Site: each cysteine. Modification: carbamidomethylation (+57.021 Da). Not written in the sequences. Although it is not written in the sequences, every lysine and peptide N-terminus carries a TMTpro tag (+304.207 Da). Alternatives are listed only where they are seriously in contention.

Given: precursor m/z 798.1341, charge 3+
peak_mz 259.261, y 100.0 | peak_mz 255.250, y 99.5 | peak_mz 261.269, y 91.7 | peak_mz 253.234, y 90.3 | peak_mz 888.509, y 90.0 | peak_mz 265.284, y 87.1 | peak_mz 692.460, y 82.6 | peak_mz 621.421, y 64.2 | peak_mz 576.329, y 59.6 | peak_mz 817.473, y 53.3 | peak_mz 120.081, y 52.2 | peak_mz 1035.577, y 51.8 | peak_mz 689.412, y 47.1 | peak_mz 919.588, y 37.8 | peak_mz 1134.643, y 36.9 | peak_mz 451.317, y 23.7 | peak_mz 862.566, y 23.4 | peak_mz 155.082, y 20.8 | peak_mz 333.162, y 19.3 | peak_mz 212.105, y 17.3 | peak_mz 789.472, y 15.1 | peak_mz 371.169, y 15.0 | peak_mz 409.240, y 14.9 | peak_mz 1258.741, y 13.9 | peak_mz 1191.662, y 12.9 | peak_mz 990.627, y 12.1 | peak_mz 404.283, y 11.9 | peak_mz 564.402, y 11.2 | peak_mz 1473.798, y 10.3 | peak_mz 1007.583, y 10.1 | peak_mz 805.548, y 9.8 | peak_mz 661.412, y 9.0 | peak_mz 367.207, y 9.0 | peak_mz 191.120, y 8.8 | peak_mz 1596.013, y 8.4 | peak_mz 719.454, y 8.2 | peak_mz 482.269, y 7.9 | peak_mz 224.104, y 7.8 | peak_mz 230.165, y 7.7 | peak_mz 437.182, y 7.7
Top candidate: VGDLQAFVGPNAGGIAGLK, 99%
PTMs: only the fixed ones; Calculated mass: 2391.3771 Da; Mass error: +1.4 ppm; Explained intensity: 55%; Measured neutral mass: 2391.380 Da; Order not fixed by the main ion series: G2-D3, P10-N11
Labelled peaks: 451.317 [y1], 564.402 [y2], 621.421 [y3], 692.460 [y4], 805.548 [y5], 862.566 [y6], 919.588 [y7], 990.627 [y8], 1258.741 [y11], 404.283 [b1], 576.329 [b3], 689.412 [b4], 817.473 [b5], 888.509 [b6], 1035.577 [b7], 1134.643 [b8], 1191.662 [b9], 1473.798 [b12], 789.472 [a5], 1007.583 [a7], 155.082 [int GP], 120.081 [imm(F)]

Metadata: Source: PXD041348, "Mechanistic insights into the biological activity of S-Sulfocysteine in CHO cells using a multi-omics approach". This sample is of Cricetulus griseus origin. The sample: run type: fraction series; strain: CHO-K1 GS; material: cells; extract: tryptic peptides, high pH reversed-phase fraction; fraction: fraction 4. Cleavage enzyme: trypsin. Measurements were performed with timsTOF Pro as the instrument.